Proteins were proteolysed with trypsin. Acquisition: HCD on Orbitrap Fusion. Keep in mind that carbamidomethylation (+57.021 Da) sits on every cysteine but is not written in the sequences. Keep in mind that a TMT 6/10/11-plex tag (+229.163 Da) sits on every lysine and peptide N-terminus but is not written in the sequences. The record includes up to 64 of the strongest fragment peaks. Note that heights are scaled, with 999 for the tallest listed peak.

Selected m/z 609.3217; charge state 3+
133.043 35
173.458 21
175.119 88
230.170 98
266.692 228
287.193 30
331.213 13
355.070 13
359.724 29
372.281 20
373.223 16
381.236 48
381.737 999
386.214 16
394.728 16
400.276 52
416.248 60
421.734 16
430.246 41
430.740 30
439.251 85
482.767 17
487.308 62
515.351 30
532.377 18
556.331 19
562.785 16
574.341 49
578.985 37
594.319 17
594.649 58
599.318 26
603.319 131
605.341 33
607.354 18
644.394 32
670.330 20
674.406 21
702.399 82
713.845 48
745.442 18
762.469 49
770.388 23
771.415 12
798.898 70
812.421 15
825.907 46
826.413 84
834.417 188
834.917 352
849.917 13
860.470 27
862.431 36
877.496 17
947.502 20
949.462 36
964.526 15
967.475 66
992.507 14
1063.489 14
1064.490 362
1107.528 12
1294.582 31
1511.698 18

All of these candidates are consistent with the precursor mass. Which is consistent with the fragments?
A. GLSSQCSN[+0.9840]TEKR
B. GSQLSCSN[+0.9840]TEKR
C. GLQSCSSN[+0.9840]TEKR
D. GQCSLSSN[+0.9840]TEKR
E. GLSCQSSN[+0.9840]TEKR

Candidate A.

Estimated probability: 0.99
Peak identities: y1 175.119, y2 532.377, y2++ 266.692, y3++ 331.213, y4 762.469, y4++ 381.737, y5 877.496, y5++ 439.251, y6 964.526, y6++ 482.767, y7++ 562.785, y9++ 670.330, y10++ 713.845, y11++ 770.388, b1 287.193, b2 400.276, b3 487.308, b4 574.341, b5 702.399, b6 862.431, b7 949.462, b8 1064.490, b10 1294.582, y2-NH3 515.351, y3-NH3 644.394, y4-NH3 745.442, y4-NH3++ 373.223, y5-NH3 860.470, y5-H2O++ 430.246, y5-NH3++ 430.740, y6-NH3 947.502, y7-NH3 1107.528, b4-H2O 556.331, a2 372.281, a5 674.406, prec-H2O+++ 603.319, imm C(cam) 133.043, cleaved tag 230.170